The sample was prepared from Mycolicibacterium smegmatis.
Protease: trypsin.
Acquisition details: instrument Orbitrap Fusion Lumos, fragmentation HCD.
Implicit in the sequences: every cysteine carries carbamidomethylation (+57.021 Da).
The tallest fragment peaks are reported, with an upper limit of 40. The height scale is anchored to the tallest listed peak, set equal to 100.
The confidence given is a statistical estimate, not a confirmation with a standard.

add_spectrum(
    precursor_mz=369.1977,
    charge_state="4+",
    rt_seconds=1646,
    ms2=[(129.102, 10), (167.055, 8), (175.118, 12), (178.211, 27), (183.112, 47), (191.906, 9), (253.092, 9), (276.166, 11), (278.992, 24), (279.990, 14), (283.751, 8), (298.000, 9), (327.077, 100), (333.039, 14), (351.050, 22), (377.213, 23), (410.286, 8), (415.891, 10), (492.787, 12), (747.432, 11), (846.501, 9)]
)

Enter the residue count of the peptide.
Number of residues: 12.

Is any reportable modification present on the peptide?
No modification to report.

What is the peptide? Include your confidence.
EVFDHVKELTTR, confident

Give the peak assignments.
[(175.12, "y1"), (276.17, "y2"), (377.21, "y3"), (415.89, "y10(3+)"), (747.43, "y6"), (846.50, "y7")]

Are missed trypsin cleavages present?
1, after K7.

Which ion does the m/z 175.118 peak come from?
Assignment for m/z 175.118: y1, i.e. the last residue (R), charge 1+.

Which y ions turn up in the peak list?
y1, y2, y3, y6, y7 and y10.